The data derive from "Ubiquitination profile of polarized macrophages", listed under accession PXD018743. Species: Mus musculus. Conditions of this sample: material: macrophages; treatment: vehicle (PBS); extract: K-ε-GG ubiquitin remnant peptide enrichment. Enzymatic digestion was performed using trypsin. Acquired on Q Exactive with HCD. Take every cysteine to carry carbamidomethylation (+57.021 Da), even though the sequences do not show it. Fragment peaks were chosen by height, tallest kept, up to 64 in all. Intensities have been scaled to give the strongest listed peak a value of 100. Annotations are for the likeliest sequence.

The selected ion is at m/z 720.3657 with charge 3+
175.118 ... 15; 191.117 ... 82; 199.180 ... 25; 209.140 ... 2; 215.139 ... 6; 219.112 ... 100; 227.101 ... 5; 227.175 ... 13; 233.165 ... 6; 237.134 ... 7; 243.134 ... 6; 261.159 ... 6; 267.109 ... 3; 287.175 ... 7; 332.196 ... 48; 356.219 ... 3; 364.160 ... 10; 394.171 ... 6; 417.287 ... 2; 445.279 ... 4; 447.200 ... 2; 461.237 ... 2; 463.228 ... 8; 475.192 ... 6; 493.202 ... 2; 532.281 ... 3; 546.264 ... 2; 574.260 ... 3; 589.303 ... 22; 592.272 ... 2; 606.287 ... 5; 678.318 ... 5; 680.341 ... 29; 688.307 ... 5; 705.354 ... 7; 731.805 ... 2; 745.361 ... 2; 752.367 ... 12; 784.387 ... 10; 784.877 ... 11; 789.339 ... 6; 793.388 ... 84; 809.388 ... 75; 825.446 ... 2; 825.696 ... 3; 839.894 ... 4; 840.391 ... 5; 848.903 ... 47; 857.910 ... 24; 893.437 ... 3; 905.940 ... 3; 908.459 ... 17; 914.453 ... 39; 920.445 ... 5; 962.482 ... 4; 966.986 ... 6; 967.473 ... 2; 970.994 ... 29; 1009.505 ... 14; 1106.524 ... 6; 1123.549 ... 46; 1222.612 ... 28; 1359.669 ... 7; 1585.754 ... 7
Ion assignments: y1 at 175.118, a2 at 191.117, internal-LI-CO at 199.180, internal-HV-CO at 209.140, internal-IE-CO at 215.139, b2 at 219.112, internal-EP at 227.101, internal-LI at 227.175, internal-FL-CO at 233.165, internal-HV at 237.134, internal-IE at 243.134, internal-FL at 261.159, internal-EH at 267.109, b3 at 332.196, internal-LIE at 356.219, internal-PEH at 364.160, a4 at 417.287, b4 at 445.279, internal-YGK[GG] at 463.228, internal-EPEH at 493.202, y3 at 532.281, y4 at 589.303, internal-PEHVNT at 678.318, y11(2+) at 680.341, y5 at 752.367, y13-H2O(2+) at 784.387, y13-NH3(2+) at 784.877, y13(2+) at 793.388, y6 at 809.388, y14-H2O(2+) at 848.903, y14(2+) at 857.910, y15-NH3(2+) at 905.940, y7 at 908.459, y15(2+) at 914.453, y16-NH3(2+) at 962.482, y16(2+) at 970.994, y8 at 1009.505, y9-NH3 at 1106.524, y9 at 1123.549, y10 at 1222.612, y11 at 1359.669, y13 at 1585.754
Suggested sequence: AFLIEPEHVNTVGYGK[GG]DR
Chance of being right: 99%
Other candidates: none close
Elemental formula: C96H147N27O30 | Monoisotopic mass: 2158.0807 Da | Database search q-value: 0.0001 | Source protein: Deubiquitinating protein VCPIP1 (Vcpip1, Q8CDG3) | Residues: 166-183 | Species: Mus musculus | Residues the ladder does not order: A1-F2, P6-E7, K16-D17